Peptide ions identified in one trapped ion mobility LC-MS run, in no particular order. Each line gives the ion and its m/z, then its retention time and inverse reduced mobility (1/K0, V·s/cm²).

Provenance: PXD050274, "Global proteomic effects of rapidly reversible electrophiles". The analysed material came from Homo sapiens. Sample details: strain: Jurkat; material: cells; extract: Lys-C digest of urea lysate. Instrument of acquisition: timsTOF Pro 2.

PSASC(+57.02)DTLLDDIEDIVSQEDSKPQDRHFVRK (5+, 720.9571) RT 42.1 min; 1/K0 = 0.940
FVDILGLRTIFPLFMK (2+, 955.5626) RT 55.6 min; 1/K0 = 1.234
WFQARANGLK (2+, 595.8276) RT 23.9 min; 1/K0 = 0.927
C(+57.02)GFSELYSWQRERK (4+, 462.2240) RT 29.3 min; 1/K0 = 0.734
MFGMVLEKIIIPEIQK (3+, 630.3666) RT 46.7 min; 1/K0 = 0.947
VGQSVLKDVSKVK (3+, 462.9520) RT 21.9 min; 1/K0 = 0.771
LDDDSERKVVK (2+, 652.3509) RT 14.6 min; 1/K0 = 0.935
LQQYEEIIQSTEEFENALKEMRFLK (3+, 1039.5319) RT 52.2 min; 1/K0 = 1.089
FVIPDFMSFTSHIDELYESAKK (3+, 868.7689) RT 50.2 min; 1/K0 = 1.080
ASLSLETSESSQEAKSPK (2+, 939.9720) RT 21.4 min; 1/K0 = 1.237
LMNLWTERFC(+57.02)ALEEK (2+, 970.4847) RT 39.3 min; 1/K0 = 1.177
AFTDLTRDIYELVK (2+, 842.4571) RT 46.6 min; 1/K0 = 1.129
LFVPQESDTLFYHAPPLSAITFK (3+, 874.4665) RT 45.9 min; 1/K0 = 0.995
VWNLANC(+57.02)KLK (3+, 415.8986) RT 27.3 min; 1/K0 = 0.753
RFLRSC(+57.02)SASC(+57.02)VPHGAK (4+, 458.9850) RT 16.4 min; 1/K0 = 0.798
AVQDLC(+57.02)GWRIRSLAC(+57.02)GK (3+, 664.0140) RT 30.7 min; 1/K0 = 0.914
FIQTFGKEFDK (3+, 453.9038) RT 28.8 min; 1/K0 = 0.765
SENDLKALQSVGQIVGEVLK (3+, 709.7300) RT 49.5 min; 1/K0 = 0.961
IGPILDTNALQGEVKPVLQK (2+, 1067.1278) RT 37.3 min; 1/K0 = 1.271
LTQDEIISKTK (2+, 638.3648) RT 21.3 min; 1/K0 = 0.983
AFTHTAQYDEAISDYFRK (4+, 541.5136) RT 32.2 min; 1/K0 = 0.841
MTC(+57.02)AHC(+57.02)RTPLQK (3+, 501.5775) RT 14.7 min; 1/K0 = 0.793
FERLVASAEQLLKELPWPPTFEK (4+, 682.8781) RT 52.0 min; 1/K0 = 0.971
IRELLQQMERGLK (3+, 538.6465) RT 30.2 min; 1/K0 = 0.827
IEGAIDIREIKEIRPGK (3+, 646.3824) RT 29.4 min; 1/K0 = 0.901
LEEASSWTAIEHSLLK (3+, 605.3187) RT 40.2 min; 1/K0 = 0.868
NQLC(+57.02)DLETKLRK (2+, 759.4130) RT 26.5 min; 1/K0 = 1.035
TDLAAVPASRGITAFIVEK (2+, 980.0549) RT 38.2 min; 1/K0 = 1.265
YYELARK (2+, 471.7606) RT 18.1 min; 1/K0 = 0.835
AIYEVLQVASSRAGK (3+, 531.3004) RT 32.4 min; 1/K0 = 0.835